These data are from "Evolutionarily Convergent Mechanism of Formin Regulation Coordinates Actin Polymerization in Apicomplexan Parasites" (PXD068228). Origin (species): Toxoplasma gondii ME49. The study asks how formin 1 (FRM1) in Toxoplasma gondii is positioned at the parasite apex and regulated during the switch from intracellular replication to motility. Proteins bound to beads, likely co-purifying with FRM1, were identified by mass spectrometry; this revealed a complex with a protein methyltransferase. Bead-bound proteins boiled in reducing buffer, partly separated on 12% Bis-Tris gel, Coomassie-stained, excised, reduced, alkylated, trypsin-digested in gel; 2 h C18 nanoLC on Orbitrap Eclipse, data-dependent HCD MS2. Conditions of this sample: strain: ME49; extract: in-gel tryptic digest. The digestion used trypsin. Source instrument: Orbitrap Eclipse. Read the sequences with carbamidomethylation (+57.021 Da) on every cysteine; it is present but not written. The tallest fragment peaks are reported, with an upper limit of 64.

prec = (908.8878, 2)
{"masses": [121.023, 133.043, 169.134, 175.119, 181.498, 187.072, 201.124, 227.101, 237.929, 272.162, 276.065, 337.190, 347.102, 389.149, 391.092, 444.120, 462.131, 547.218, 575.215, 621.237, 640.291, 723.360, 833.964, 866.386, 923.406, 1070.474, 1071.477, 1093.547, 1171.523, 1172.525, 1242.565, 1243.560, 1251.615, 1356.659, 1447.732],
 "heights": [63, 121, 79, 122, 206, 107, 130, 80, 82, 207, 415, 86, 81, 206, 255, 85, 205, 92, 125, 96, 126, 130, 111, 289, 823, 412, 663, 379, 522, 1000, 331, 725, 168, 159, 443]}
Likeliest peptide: ADCDLATFGPEYCAAR
Assignment confidence: high
Elemental formula: C76H113N21O27S2
Monoisotopic mass: 1815.7556 Da
Mass error: +3.0 ppm
Backbone bonds with an ion: 10 of 15
Species: Toxoplasma gondii
Annotation: 175.119 -> y1 +R | 640.291 -> y5 | 866.386 -> y7 +PE | 923.406 -> y8 +G | 1070.474 -> y9 +F | 1171.523 -> y10 +T | 1242.565 -> y11 +A | 187.072 -> b2 +AD | 347.102 -> b3 +C | 462.131 -> b4 +D | 575.215 -> b5 +L | 444.120 -> b4-18 | 547.218 -> a5 | 389.149 -> int(CDL) | 391.092 -> int(DCD) | 621.237 -> int(PEYCA) | 133.043 -> imm C(cam)